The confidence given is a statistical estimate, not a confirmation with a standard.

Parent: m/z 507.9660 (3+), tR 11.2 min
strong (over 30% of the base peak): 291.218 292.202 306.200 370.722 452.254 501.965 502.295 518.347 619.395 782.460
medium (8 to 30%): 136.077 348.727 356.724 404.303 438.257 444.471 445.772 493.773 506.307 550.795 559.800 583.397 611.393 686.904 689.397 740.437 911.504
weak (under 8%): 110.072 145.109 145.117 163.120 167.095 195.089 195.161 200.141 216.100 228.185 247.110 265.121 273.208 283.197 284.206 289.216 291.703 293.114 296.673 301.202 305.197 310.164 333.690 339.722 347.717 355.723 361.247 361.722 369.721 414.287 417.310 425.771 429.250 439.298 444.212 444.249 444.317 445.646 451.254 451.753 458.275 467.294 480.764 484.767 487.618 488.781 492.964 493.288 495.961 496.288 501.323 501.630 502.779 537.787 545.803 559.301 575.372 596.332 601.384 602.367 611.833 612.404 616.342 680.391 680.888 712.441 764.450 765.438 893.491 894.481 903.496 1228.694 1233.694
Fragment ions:
m/z 291.22: y1
m/z 404.30: y2
m/z 518.35: y3
m/z 619.40: y4
m/z 782.46: y5
m/z 911.50: y6
m/z 417.31: b1
m/z 611.39: b3
m/z 306.20: b3(2+)
m/z 740.44: b4
m/z 370.72: b4(2+)
m/z 903.50: b5
m/z 452.25: b5(2+)
m/z 502.78: b6(2+)
m/z 559.80: b7(2+)
m/z 616.34: b8(2+)
m/z 273.21: y1-H2O
m/z 501.32: y3-NH3
m/z 601.38: y4-H2O
m/z 602.37: y4-NH3
m/z 764.45: y5-H2O
m/z 765.44: y5-NH3
m/z 893.49: y6-H2O
m/z 894.48: y6-NH3
m/z 493.77: b6-H2O(2+)
m/z 550.80: b7-H2O(2+)
m/z 583.40: a3
m/z 712.44: a4
m/z 501.97: p-H2O(3+)
m/z 502.30: p-NH3(3+)
m/z 167.10: internal-GH-CO
m/z 195.09: internal-GH
m/z 216.10: internal-TN
m/z 247.11: internal-YT-H2O
m/z 265.12: internal-YT
m/z 293.11: internal-EY
m/z 110.07: Imm-H
m/z 136.08: Imm-Y
Top hit: [iTRAQ4plex]-K[iTRAQ4plex]GHEYTNIK[iTRAQ4plex], 0.99
PTMs: an iTRAQ 4-plex tag on the N-terminus, an iTRAQ 4-plex tag on K1 and an iTRAQ 4-plex tag on K9 | Elemental formula: C60[13C]9H112N17[15N]3O18 | Monoisotopic mass: 1520.8676 Da | Explained intensity: 61% | Bonds covered: 7 of 8 | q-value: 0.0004 | Taxon: Homo sapiens | Measured neutral mass: 1520.876 Da

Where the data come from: The sample comes from Homo sapiens. Sample details: strain: HCT116; material: cells; health: colorectal cancer; itraq mix: metastatic clone (116, 117) vs non-metastatic parent clone (114, 115). For digestion, trypsin was used. Instrument: LTQ Orbitrap Velos.